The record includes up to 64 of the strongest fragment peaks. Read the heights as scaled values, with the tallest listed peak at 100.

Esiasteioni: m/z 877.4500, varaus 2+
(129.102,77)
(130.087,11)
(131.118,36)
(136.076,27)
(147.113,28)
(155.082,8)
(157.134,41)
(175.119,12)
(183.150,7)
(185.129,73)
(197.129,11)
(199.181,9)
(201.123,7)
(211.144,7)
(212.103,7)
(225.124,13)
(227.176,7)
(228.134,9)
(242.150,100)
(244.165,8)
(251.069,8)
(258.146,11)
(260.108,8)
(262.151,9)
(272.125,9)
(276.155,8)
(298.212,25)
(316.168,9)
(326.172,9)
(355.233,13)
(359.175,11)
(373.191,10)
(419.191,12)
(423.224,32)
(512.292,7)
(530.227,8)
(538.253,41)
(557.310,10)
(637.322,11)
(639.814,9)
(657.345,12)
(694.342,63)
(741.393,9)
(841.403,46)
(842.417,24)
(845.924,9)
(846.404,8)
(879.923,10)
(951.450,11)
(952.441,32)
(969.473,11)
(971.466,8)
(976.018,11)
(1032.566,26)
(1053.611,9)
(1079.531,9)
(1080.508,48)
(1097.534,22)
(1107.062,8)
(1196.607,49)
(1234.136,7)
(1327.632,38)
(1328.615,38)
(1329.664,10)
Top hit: ALLQMVQQFGVDFEK isolated at M+1 (85%)
Mods: none
Molecular formula: C80H125N19O23S
Calculated monoisotopic mass: 1751.8916 Da
Intensity explained: 69%
Source protein: Dynamin-2 (DNM2, P50570)
Protein's organism: Homo sapiens
Precursor neutral mass: 1752.885 Da (M+1 peak)
Fragment assignments:
m/z 242.15: int. LQ
m/z 129.10: y(1)-18
m/z 185.13: b(2)
m/z 694.34: y(6)
m/z 1196.61: y(10)
m/z 1080.51: y(9)-17
m/z 841.40: y(7)
m/z 538.25: y(4)
m/z 157.13: a(2)
m/z 1327.63: y(11)
m/z 952.44: y(8)-17
m/z 423.22: y(3)
m/z 147.11: y(1)
m/z 298.21: b(3)
m/z 1097.53: y(9)
m/z 355.23: int. LLQ
m/z 419.19: int. FGVD
m/z 258.15: y(2)-18
m/z 969.47: y(8)
m/z 637.32: y(5)
m/z 359.18: int. QMV
m/z 951.45: y(8)-18
m/z 130.09: y(1)-17
m/z 557.31: b(5)
m/z 373.19: int. LQM
m/z 199.18: int. LL-28
m/z 228.13: int. VQ
m/z 1079.53: y(9)-18
m/z 272.13: int. GVD
m/z 260.11: int. QM
m/z 276.16: y(2)
m/z 227.18: int. LL

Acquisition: The sample was sourced from Homo sapiens. Experimental condition: material: colon mucosa biopsy (sigmoid); clinical group: ulcerative colitis (non-inflamed tissue); method: nanoLC C18, Q Exactive Plus, positive DDA, label-free. Enzyme: trypsin. Fragment ions were generated by HCD.